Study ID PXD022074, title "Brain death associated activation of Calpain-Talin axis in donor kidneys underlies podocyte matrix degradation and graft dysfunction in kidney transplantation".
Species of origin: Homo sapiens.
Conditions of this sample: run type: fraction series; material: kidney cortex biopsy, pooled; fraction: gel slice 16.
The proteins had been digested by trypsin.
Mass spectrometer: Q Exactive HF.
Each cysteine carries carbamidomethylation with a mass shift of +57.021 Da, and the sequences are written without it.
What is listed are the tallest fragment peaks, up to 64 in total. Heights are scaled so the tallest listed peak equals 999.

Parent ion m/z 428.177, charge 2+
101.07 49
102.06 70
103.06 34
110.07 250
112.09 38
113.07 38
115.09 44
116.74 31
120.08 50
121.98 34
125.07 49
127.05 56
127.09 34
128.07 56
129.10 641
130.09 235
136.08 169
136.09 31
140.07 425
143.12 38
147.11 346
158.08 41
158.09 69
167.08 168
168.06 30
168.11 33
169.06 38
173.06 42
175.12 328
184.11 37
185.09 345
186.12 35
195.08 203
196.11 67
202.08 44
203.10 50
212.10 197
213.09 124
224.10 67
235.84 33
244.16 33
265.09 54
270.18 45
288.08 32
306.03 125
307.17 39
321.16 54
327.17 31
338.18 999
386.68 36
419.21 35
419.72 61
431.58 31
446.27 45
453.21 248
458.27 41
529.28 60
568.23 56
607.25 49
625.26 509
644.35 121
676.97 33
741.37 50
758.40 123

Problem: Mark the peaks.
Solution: 338.18 (y2), 625.26 (y5), 175.12 (y1), 453.21 (y3), 136.08 (imm Y), 213.09 (b2-H2O), 102.06 (a1), 158.09 (y1-NH3), 568.23 (y4), 321.16 (y2-NH3), 203.10 (a2), 607.25 (y5-H2O), 112.09 (imm R-NH3), 288.08 (internal GDD)

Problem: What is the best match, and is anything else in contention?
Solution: ETGDDYR
Match confidence: near certain, 99%

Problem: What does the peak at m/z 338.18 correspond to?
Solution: The ion y2 accounts for m/z 338.18: the last 2 residues (YR), charge 1+.

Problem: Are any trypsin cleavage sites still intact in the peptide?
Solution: No site was missed.